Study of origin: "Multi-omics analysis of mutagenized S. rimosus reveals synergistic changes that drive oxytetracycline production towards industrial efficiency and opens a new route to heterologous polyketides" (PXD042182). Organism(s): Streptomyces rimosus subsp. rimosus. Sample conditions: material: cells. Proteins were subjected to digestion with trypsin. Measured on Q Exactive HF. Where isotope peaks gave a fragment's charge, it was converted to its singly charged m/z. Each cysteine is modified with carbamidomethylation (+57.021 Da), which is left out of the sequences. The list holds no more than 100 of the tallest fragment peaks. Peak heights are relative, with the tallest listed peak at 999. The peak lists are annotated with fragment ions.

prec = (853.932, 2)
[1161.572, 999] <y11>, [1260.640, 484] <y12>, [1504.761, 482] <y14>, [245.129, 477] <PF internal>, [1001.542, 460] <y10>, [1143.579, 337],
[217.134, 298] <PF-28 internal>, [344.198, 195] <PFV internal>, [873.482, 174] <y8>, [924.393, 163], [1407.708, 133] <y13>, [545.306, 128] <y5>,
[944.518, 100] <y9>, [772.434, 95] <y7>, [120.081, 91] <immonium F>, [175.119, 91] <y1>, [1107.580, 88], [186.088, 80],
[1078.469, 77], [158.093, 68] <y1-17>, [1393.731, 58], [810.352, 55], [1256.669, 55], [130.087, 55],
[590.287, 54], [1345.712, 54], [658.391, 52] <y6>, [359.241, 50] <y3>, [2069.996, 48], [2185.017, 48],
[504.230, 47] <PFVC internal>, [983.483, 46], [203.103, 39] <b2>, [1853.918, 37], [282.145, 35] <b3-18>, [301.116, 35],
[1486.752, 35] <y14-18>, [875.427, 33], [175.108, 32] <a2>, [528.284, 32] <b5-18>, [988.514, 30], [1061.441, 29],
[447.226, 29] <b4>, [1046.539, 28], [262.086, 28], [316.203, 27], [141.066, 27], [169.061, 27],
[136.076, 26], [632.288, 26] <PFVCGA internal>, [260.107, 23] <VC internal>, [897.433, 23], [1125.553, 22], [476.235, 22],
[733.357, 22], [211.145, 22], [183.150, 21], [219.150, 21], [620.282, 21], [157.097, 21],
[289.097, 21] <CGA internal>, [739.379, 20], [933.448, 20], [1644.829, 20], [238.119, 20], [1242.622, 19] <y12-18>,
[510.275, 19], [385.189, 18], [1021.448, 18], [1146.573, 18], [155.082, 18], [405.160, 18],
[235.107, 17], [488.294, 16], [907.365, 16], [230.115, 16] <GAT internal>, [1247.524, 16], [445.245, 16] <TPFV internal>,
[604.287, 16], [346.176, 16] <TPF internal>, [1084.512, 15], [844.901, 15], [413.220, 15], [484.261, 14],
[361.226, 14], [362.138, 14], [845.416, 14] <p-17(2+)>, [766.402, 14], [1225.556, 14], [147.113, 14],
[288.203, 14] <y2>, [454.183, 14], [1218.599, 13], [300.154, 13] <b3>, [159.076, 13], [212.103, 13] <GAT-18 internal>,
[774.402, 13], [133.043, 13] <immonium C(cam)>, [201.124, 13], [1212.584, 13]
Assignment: TTPFVCGATNLGEALR, secure
Elemental formula: C73H119N21O24S | Calculated monoisotopic mass: 1705.8458 Da | Protein's organism: Streptomyces rimosus